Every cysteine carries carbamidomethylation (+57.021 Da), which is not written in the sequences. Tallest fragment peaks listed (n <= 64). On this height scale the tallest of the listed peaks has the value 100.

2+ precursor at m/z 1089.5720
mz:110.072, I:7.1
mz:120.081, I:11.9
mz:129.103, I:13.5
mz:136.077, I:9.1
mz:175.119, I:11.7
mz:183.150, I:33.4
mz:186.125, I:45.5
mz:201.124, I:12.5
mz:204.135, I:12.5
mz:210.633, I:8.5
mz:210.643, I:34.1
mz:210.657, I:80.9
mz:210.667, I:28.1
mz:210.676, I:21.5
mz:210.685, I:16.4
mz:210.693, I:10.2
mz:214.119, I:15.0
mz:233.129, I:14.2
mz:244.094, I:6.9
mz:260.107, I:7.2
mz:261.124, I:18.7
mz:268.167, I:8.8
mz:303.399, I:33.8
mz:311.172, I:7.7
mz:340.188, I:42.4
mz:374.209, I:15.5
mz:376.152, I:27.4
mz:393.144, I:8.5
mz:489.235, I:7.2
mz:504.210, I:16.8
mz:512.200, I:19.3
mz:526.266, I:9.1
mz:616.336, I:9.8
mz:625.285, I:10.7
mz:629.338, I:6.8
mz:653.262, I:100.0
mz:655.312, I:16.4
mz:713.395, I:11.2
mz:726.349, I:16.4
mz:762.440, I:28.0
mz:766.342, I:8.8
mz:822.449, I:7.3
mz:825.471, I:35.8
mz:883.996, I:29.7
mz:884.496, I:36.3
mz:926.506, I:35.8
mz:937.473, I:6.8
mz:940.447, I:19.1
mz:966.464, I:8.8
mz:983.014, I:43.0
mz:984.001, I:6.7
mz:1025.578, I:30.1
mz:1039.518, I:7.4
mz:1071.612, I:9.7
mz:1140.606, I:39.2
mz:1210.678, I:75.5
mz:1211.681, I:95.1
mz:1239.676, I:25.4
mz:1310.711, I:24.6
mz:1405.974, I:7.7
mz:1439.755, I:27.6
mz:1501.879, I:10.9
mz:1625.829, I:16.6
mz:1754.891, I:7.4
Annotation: y1-H2O 129.10, a2 186.13, y2 204.14, b2 214.12, b3 311.17, int PIE 340.19, int PIEW 526.27, y6 629.34, int PIEWE 655.31, int PIEWEA 726.35, y9 926.51, y18++ 983.01, y10 1025.58, y11 1140.61, y12 1239.68, y13 1310.71, y14 1439.76, y15 1625.83, y16 1754.89
Leading candidate: NVPIEWEAVDVTPVRGPDGK (secure)
Theoretical neutral mass: 2177.1117 Da; Share of listed intensity explained: 30%; Cleavages seen: 12 of 19; Species: Drosophila melanogaster

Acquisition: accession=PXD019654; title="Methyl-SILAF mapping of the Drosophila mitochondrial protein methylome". The sample material stems from Drosophila melanogaster. Digest: trypsin. The experiment used HCD for fragmentation.